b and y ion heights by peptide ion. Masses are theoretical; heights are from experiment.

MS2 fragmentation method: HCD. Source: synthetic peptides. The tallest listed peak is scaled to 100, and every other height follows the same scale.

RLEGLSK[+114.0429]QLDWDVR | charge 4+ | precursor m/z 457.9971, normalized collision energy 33
m=175.119 i=18 = y1, m=270.192 i=12 = b2, m=274.187 i=97 = y2, m=288.150 i=1 = y4(2+), m=389.214 i=38 = y3, m=399.235 i=19 = b3, m=449.759 i=4 = b7(2+), m=456.257 i=100 = b4, m=513.788 i=4 = b8(2+), m=569.341 i=37 = b5
m=575.294 i=48 = y4, m=587.304 i=3 = y8(2+), m=627.844 i=2 = b10(2+), m=630.820 i=4 = y9(2+), m=656.373 i=16 = b6, m=690.321 i=30 = y5, m=803.405 i=16 = y6, m=898.510 i=4 = b7, m=931.463 i=13 = y7

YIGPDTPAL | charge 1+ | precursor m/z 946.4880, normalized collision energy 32
m=203.139 i=4 = y2, m=277.155 i=7 = b2, m=300.192 i=100 = y3, m=401.239 i=18 = y4, m=613.319 i=15 = y6, m=647.304 i=11 = b6, m=670.341 i=28 = y7

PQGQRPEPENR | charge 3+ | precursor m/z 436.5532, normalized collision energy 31
m=175.119 i=10 = y1, m=226.119 i=13 = b2, m=283.140 i=1 = b3, m=284.154 i=3 = b5(2+), m=289.162 i=22 = y2, m=371.180 i=2 = y6(2+), m=397.201 i=3 = b7(2+), m=449.230 i=3 = y7(2+), m=513.260 i=4 = y8(2+), m=515.257 i=24 = y4
m=541.771 i=88 = y9(2+), m=567.270 i=1 = b10(2+), m=605.800 i=100 = y10(2+), m=741.353 i=20 = y6

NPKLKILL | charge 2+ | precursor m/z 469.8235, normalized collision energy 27
m=132.102 i=22 = y1, m=212.103 i=10 = b2, m=245.186 i=49 = y2, m=340.198 i=7 = b3, m=347.734 i=11 = b6(2+), m=358.270 i=3 = y3, m=364.276 i=42 = y6(2+), m=404.276 i=65 = b7(2+), m=412.802 i=100 = y7(2+), m=453.282 i=11 = b4
m=486.365 i=10 = y4, m=581.377 i=12 = b5, m=599.449 i=27 = y5, m=694.461 i=37 = b6, m=727.544 i=21 = y6, m=807.545 i=10 = b7, m=824.597 i=10 = y7

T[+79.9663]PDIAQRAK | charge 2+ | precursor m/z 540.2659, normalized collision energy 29
m=147.113 i=6 = y1, m=218.150 i=3 = y2, m=279.074 i=4 = b2, m=287.177 i=1 = y5(2+), m=343.719 i=15 = y6(2+), m=374.251 i=6 = y3, m=394.101 i=3 = b3, m=401.233 i=19 = y7(2+), m=449.759 i=100 = y8(2+), m=502.310 i=12 = y4
m=507.185 i=2 = b4, m=573.347 i=44 = y5, m=686.431 i=86 = y6, m=801.458 i=25 = y7, m=898.510 i=32 = y8

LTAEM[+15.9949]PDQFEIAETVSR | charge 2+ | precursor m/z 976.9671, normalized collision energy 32
m=175.119 i=4 = y1, m=215.139 i=6 = b2, m=262.151 i=7 = y2, m=286.176 i=3 = b3, m=361.219 i=4 = y3, m=415.219 i=13 = b4, m=462.267 i=13 = y4, m=562.254 i=7 = b5, m=591.310 i=9 = y5, m=662.347 i=23 = y6
m=696.344 i=9 = y12(2+), m=769.861 i=6 = y13(2+), m=775.431 i=16 = y7, m=902.392 i=1 = b8, m=904.473 i=18 = y8, m=1051.542 i=19 = y9, m=1179.600 i=15 = y10, m=1294.627 i=7 = y11, m=1391.680 i=100 = y12, m=1538.716 i=5 = y13

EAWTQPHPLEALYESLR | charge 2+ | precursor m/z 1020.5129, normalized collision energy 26
m=616.273 i=20 = b5, m=712.880 i=40 = y12(2+), m=827.433 i=40 = y14(2+), m=850.384 i=40 = b7, m=920.473 i=40 = y15(2+), m=1190.642 i=80 = y10, m=1424.753 i=100 = y12

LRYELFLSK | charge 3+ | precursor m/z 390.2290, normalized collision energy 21
m=147.113 i=11 = y1, m=174.118 i=5 = y3(2+), m=234.145 i=43 = y2, m=247.652 i=26 = y4(2+), m=270.192 i=8 = b2, m=281.653 i=18 = b4(2+), m=304.194 i=5 = y5(2+), m=338.195 i=10 = b5(2+), m=347.229 i=74 = y3, m=411.729 i=4 = b6(2+)
m=433.256 i=6 = b3, m=494.297 i=90 = y4, m=528.298 i=9 = y8(2+), m=562.298 i=100 = b4, m=607.381 i=16 = y5, m=675.382 i=71 = b5, m=822.451 i=13 = b6

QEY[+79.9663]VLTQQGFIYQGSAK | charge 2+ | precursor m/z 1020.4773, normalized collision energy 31
m=147.113 i=19 = y1, m=258.108 i=26 = b2, m=362.203 i=52 = y4, m=490.262 i=18 = y5, m=501.138 i=52 = b3, m=653.325 i=88 = y6, m=766.409 i=47 = y7, m=913.478 i=19 = y8, m=970.499 i=65 = y9, m=1098.558 i=52 = y10
m=1226.616 i=20 = y11, m=1327.664 i=100 = y12, m=1440.748 i=26 = y13